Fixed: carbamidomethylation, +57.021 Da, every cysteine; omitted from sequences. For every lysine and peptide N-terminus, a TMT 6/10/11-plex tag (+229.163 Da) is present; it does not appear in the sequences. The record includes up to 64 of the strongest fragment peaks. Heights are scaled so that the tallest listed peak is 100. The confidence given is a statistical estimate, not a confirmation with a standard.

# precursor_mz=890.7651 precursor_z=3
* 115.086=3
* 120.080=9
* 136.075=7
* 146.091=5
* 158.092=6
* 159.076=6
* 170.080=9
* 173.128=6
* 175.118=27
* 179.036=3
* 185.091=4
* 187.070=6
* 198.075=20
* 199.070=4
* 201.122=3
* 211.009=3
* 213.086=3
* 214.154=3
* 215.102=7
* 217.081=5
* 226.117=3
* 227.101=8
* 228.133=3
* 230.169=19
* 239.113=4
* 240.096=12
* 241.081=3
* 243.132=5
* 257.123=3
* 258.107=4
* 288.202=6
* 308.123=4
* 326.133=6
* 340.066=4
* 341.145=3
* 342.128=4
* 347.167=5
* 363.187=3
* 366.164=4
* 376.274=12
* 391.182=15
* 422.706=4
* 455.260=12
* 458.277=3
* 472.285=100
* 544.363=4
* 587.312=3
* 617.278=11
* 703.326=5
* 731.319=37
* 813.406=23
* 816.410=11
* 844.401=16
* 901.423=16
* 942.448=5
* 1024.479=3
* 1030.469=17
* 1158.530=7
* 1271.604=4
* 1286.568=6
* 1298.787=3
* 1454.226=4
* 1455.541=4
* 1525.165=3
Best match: CPEN[Deamidated]LGEQQLESLEPEDPSLR (prob. 0.50)
Peak assignments: 175.118 -> y1, 288.202 -> y2, 472.285 -> y4, 587.312 -> y5, 813.406 -> y7, 942.448 -> y8, 1271.604 -> y11, 731.319 -> b4, 844.401 -> b5, 901.423 -> b6, 1030.469 -> b7, 1158.530 -> b8, 158.092 -> y1-NH3, 455.260 -> y4-NH3, 228.133 -> y4-NH3²⁺, 703.326 -> a4, 816.410 -> a5, 159.076 -> internal-GE-CO, 173.128 -> internal-SL-CO, 185.091 -> internal-PS, 187.070 -> internal-GE, 199.070 -> internal-ES-H2O, 201.122 -> internal-SL, 213.086 -> internal-DP, 217.081 -> internal-ES, 227.101 -> internal-PE, 240.096 -> internal-EQ-H2O, 243.132 -> internal-LE, 257.123 -> internal-QQ, 258.107 -> internal-EQ, 342.128 -> internal-PEN[Deamidated], 230.169 -> intact tag

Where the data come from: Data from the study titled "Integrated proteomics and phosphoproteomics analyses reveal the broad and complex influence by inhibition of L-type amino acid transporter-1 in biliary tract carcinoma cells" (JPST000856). Origin (species): Homo sapiens. Experimental condition: strain: HuCCT1; material: biliary tract cancer cells; extract: whole proteome. Enzyme: trypsin. MS instrument: Q Exactive.